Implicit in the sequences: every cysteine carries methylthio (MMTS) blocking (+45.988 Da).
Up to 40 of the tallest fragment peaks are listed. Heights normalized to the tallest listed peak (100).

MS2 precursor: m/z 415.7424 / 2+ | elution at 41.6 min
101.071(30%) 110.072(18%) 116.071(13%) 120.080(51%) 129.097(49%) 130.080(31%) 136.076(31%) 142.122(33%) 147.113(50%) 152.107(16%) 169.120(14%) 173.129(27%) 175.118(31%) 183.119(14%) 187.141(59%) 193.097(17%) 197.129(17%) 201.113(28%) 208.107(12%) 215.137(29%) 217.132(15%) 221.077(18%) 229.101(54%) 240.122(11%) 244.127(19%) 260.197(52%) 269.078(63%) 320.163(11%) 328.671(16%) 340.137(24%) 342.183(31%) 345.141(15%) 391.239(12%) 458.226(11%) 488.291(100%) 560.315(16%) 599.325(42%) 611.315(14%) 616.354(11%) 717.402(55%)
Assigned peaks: 147.113 y1, 260.197 y2, 391.239 y3, 488.291 y4, 616.354 y5, 717.402 y6, 215.137 b2, 599.325 y5-NH3, 197.129 b2-H2O, 187.141 a2, 342.183 internal-PMI, 101.071 immonium Q
Best match: LTQPMIK
Estimated probability: 0.99
Modified residues: none
Theoretical neutral mass: 829.4732 Da
Error: -3.5 ppm
Cleavages seen: 6 of 6
Protein match: NADH-ubiquinone oxidoreductase 75 kDa subunit, mitochondrial (NDUFS1, A0A8V1AA37)
Location: 360-366
Species: Gallus gallus

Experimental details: The sample is from Gallus gallus. Recorded for this sample: strain: specific-pathogen-free White Leghorn; material: spleen; time: 4 days post-infection. The peptides come from proteins digested with trypsin. Analysis was carried out on Q Exactive.